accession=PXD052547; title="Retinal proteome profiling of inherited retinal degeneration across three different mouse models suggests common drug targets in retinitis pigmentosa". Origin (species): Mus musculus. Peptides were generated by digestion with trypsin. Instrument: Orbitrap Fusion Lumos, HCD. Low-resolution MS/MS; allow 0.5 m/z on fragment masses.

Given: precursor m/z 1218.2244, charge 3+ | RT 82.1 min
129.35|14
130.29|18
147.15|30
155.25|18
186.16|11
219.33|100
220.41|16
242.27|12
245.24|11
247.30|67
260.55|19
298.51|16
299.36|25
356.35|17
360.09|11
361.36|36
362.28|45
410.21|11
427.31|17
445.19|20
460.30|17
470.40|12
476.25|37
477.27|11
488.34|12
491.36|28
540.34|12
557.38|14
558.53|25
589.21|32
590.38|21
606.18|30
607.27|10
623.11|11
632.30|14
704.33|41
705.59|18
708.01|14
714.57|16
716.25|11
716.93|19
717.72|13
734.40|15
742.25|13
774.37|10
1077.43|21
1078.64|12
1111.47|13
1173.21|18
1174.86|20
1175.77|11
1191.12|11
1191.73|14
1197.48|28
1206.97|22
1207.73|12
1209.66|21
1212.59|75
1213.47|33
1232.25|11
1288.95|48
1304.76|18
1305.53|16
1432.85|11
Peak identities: 147.15 (y1), 361.36 (y3), 476.25 (y4), 589.21 (y5), 704.33 (y6), 1077.43 (y9), 1304.76 (y11), 1432.85 (y12), 716.93 (y12++), 247.30 (b2), 362.28 (b3), 491.36 (b4), 606.18 (b5), 734.40 (b6), 1174.86 (b20++), 242.27 (y2-H2O), 716.25 (b6-H2O), 219.33 (a2), 477.27 (y4 isotope), 607.27 (b5 isotope)
Assignment: M(ox)VDEDQDEEEEKDSILGQLQNLQNMDLDTIK with an M+1 precursor, more likely than not, 80%; or M(ox)VDEDQDEEEEKDSILGQ(deam)LQNLQNMDLDTIK, less likely, 5%
Species: Mus musculus
Neutral mass: 3651.651 Da (M+1 peak)